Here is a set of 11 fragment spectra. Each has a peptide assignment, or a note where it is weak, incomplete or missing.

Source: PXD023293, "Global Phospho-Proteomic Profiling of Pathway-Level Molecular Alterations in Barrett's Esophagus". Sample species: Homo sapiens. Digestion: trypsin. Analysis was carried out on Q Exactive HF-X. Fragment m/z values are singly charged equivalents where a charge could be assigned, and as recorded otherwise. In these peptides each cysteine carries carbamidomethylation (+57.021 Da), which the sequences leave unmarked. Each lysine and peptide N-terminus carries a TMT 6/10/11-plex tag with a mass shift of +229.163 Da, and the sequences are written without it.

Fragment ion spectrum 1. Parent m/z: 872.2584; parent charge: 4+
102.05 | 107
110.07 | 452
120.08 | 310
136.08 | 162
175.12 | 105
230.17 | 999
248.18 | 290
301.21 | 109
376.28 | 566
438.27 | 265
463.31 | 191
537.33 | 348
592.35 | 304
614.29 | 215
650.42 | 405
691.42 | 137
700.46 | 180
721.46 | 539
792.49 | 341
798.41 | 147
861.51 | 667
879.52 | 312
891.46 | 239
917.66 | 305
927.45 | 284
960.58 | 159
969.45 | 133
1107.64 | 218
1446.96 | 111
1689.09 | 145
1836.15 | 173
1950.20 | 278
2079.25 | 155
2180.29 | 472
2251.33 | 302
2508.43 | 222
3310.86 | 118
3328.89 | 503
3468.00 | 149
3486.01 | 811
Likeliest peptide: AHVLAASVEQATENFLEKGDKIAK
Confidence: 99%
Mods: only the fixed ones | Calculated monoisotopic mass: 3485.0065 Da
Ion assignments: 102.05 = imm. E, 110.07 = imm. H, 120.08 = imm. F, 230.17 = whole tag, 301.21 = b1, 376.28 = y1, 438.27 = b2, 537.33 = b3, 650.42 = b4, 721.46 = b5, 792.49 = b6, 861.51 = b7-H2O, 879.52 = b7, 917.66 = y4, 960.58 = b8-H2O, 1107.64 = b9, 1446.96 = y7, 1689.09 = y9, 1836.15 = y10, 1950.20 = y11, 2079.25 = y12, 2180.29 = y13, 2251.33 = y14, 2508.43 = y16, 3486.01 = parent

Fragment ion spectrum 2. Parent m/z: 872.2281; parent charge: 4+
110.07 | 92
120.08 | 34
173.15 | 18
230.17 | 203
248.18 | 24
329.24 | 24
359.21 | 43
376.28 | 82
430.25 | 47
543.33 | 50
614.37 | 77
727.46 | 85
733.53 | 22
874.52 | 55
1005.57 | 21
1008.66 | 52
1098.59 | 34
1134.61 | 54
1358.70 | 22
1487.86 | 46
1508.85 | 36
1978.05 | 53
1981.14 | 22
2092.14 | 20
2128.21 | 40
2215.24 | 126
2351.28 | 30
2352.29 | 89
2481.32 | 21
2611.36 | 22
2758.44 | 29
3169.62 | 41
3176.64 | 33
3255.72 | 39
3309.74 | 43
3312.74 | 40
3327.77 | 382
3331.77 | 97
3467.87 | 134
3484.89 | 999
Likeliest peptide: EAIAIFMEHSFKDENQEFQKK
Confidence: 99%
Mods: only the fixed ones | Calculated monoisotopic mass: 3484.8836 Da
Ion assignments: 110.07 = imm. H, 120.08 = imm. F, 230.17 = whole tag, 359.21 = b1, 376.28 = y1, 430.25 = b2, 543.33 = b3, 614.37 = b4, 727.46 = b5, 733.53 = y2, 874.52 = b6, 1005.57 = b7, 1008.66 = y4, 1134.61 = b8, 1358.70 = b10, 1508.85 = y8, 1978.05 = b13, 1981.14 = y10, 2128.21 = y11, 2215.24 = y12, 2352.29 = y13, 2481.32 = y14

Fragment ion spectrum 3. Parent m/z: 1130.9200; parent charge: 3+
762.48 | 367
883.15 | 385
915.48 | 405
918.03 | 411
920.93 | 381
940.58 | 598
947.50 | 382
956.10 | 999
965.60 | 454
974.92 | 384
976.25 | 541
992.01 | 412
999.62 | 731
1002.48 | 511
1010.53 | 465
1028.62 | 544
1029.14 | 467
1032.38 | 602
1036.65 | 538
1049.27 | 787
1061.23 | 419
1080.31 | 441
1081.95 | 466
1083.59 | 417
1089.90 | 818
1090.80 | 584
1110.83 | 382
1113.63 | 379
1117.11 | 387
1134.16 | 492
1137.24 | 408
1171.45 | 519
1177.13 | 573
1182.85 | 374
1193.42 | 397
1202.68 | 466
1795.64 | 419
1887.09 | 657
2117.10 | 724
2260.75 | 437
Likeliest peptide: unassigned

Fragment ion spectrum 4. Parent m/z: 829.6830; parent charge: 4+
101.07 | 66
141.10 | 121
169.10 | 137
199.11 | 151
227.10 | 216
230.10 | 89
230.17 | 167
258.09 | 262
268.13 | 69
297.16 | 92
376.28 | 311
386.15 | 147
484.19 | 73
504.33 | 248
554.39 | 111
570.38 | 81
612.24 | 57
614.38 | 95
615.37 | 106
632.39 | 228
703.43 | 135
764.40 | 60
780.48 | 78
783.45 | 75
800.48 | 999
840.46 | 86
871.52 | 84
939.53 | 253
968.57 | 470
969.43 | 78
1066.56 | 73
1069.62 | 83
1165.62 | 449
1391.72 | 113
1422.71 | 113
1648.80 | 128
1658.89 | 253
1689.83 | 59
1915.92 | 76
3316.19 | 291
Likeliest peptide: none found

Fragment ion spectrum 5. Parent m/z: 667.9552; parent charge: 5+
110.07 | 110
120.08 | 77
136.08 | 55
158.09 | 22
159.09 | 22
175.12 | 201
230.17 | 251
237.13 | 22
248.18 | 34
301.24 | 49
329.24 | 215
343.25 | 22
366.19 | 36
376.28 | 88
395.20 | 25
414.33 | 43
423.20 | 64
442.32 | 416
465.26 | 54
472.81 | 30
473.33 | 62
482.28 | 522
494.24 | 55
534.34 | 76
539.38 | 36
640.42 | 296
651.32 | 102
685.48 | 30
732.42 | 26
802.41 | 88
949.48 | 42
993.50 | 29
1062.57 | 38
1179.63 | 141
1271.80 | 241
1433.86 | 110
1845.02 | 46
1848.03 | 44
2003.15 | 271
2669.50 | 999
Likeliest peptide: no confident match

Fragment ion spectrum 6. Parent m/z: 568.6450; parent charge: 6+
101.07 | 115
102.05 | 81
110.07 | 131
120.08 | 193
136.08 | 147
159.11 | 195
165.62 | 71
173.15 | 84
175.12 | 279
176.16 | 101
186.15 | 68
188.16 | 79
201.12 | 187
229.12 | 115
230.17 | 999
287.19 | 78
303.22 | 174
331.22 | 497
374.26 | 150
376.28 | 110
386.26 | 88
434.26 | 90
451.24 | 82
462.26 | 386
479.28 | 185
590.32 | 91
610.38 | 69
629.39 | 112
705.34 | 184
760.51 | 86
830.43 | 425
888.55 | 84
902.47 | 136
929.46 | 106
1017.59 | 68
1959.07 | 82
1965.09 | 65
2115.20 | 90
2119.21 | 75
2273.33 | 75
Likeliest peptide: TMQDSVEDFKTKYEEEINKR
Confidence: 90%
Mods: only the fixed ones | Calculated monoisotopic mass: 3405.8261 Da
Ion assignments: 101.07 = imm. Q, 102.05 = imm. E, 120.08 = imm. F, 136.08 = imm. Y, 175.12 = y1, 230.17 = whole tag, 303.22 = a1, 331.22 = b1, 434.26 = a2, 462.26 = b2, 590.32 = b3, 629.39 = y3-NH3, 705.34 = b4, 888.55 = y5, 1017.59 = y6

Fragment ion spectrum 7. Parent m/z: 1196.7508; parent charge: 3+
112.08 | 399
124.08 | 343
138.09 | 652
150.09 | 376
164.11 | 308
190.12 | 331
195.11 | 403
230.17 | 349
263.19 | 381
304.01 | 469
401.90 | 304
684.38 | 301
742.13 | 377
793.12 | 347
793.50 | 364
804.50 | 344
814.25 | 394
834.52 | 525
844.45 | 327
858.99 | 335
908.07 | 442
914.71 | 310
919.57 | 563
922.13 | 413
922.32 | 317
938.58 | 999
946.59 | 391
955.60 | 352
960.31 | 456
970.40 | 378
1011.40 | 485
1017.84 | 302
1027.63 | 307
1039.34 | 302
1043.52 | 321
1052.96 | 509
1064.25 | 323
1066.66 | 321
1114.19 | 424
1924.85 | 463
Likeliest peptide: no reliable match

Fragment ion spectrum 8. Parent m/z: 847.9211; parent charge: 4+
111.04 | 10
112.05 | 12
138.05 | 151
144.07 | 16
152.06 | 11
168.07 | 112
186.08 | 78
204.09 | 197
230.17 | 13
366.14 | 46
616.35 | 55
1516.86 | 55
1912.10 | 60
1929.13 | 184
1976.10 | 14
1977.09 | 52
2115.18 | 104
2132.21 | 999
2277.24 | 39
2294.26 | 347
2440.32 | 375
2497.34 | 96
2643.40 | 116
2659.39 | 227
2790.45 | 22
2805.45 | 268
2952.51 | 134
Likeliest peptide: no confident match

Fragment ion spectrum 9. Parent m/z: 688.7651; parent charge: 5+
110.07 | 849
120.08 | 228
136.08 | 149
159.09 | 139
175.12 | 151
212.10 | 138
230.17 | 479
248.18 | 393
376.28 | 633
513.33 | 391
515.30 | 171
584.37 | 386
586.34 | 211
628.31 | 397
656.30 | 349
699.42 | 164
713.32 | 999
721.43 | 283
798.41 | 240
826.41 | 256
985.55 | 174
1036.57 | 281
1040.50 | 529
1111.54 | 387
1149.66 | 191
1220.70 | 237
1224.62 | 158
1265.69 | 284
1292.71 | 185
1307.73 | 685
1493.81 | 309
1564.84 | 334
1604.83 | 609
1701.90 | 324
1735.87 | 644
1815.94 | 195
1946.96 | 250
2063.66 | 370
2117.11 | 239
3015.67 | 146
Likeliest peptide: ECHGLVDALVTSINHALDAGKCEDK
Confidence: 99%
Mods: only the fixed ones | Calculated monoisotopic mass: 3438.7844 Da
Ion assignments: 110.07 = imm. H, 230.17 = whole tag, 376.28 = y1, 628.31 = a3, 656.30 = b3, 713.32 = b4, 798.41 = a5, 826.41 = b5, 1040.50 = b7, 1111.54 = b8, 1224.62 = b9, 1265.69 = y7, 1493.81 = y9, 1564.84 = y10, 1701.90 = y11, 1815.94 = y12, 2117.11 = y15

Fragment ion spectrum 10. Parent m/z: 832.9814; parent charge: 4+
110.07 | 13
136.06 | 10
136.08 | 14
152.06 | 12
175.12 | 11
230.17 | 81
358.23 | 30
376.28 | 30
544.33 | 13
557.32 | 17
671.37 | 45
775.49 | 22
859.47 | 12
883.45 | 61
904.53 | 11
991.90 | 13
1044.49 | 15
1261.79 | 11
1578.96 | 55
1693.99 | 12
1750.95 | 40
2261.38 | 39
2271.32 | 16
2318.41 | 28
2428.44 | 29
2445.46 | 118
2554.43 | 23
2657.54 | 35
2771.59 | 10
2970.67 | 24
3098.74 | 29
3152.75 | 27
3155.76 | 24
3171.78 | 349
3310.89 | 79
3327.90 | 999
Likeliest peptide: QAQNPDQGPKLDLGFKEGQTIK
Confidence: 99%
Mods: only the fixed ones | Calculated monoisotopic mass: 3327.8962 Da
Ion assignments: 230.17 = whole tag, 358.23 = b1, 376.28 = y1, 557.32 = b3, 671.37 = b4, 775.49 = y5, 883.45 = b6, 904.53 = y6, 1261.79 = y7, 1578.96 = y10, 1693.99 = y11, 1750.95 = b12, 2261.38 = y14, 2318.41 = y15, 2428.44 = y16-H2O, 2554.43 = b17

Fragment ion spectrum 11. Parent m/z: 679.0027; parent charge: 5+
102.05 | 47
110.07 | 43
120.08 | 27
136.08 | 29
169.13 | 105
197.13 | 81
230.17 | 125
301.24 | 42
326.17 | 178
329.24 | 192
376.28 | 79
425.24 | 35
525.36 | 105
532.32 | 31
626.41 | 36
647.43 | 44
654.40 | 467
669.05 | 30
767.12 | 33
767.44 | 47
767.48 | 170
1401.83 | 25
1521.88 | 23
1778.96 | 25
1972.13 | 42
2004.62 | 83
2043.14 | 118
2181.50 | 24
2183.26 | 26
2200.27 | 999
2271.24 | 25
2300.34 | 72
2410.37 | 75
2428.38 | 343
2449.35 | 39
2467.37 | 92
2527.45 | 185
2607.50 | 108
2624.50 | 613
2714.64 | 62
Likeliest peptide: VPVELPVEVPSKQEEKHMTAVK
Confidence: 99%
Mods: only the fixed ones | Calculated monoisotopic mass: 3389.9768 Da
Ion assignments: 102.05 = imm. E, 110.07 = imm. H, 169.13 = internal-PV-CO, 197.13 = internal-PV, 230.17 = whole tag, 301.24 = a1, 326.17 = internal-PVE, 329.24 = b1, 376.28 = y1, 425.24 = internal-PVEV, 525.36 = b3, 626.41 = a4, 647.43 = y4, 654.40 = b4, 767.12 = y14^3+, 767.48 = b5, 1401.83 = y8, 2183.26 = y13-NH3, 2200.27 = y13, 2410.37 = y15-H2O, 2428.38 = y15, 2527.45 = y16, 2607.50 = y17-NH3, 2624.50 = y17